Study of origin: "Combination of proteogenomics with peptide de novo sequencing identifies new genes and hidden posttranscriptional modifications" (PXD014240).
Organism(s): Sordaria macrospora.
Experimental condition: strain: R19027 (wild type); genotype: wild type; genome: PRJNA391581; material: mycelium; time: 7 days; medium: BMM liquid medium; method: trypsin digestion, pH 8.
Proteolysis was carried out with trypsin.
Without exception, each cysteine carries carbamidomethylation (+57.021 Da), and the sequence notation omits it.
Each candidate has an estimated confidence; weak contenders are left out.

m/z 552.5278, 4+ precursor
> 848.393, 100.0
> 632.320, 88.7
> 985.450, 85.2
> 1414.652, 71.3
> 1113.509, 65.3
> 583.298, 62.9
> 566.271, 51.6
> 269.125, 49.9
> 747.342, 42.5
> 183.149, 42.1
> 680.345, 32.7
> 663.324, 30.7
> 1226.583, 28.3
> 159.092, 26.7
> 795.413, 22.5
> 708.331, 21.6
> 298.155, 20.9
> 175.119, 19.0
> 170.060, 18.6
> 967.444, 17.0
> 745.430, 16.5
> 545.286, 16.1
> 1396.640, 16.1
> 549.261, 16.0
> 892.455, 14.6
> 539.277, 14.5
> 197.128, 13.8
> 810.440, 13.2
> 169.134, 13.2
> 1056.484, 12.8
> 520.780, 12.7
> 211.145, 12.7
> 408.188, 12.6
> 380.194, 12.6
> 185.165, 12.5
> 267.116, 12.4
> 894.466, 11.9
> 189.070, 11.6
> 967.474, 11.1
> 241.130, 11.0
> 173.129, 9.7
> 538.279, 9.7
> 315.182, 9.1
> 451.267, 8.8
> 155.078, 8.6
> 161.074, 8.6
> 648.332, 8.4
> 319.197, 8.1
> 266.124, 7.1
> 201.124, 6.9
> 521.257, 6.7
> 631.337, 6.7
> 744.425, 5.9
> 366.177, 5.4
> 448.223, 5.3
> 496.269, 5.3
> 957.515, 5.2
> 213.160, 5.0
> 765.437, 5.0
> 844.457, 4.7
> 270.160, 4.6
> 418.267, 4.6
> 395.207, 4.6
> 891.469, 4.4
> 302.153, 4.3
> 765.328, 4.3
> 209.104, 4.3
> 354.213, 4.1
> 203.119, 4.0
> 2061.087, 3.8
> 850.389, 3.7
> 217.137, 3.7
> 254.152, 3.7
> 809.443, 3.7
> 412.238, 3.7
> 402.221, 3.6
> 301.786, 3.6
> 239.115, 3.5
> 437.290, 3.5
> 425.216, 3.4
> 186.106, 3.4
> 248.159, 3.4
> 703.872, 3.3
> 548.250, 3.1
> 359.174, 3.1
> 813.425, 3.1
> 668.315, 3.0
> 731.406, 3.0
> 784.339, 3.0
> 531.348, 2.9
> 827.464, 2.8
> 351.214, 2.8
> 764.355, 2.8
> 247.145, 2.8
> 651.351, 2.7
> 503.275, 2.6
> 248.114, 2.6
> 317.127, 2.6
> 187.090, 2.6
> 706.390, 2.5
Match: WKPGNPIGMIGAHTDSPCLR - confident
Modified residues: only the fixed ones
Molecular formula: C96H151N29O27S2
Calculated monoisotopic mass: 2206.0776 Da
Matched intensity: 68%
Backbone bonds with an ion: 14 of 19
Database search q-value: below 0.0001
Protein match: aspartyl aminopeptidase (SMACR_08078, A0A8S8ZSI8)
Organism: Sordaria macrospora
Measured neutral mass: 2206.082 Da
Residues whose order the peaks leave open: W1-K2, G4-N5, G8-M9, P17-L19
Labelled peaks:
m/z 159.092: W immonium
m/z 161.074: int(GM-CO)
m/z 175.119: y(1)
m/z 183.149: int(PI-CO)
m/z 189.070: int(GM)
m/z 209.104: int(AH)
m/z 211.145: int(PI)
m/z 239.115: int(HT)
m/z 266.124: int(GAH)
m/z 269.125: int(PGN)
m/z 298.155: b(2)-NH3
m/z 302.153: int(IGM)
m/z 315.182: b(2)
m/z 359.174: int(GMIG)
m/z 366.177: int(PGNP)
m/z 395.207: b(3)-NH3
m/z 412.238: b(3)
m/z 539.277: b(10)-NH3++
m/z 545.286: y(4)
m/z 548.250: y(10)-H2O++
m/z 566.271: b(5)-NH3
m/z 583.298: b(5)
m/z 632.320: y(5)
m/z 663.324: b(6)-NH3
m/z 680.345: b(6)
m/z 747.342: y(6)
m/z 848.393: y(7)
m/z 967.444: y(8)-H2O
m/z 985.450: y(8)
m/z 1056.484: y(9)
m/z 1113.509: y(10)
m/z 1226.583: y(11)
m/z 1396.640: y(13)-H2O
m/z 1414.652: y(13)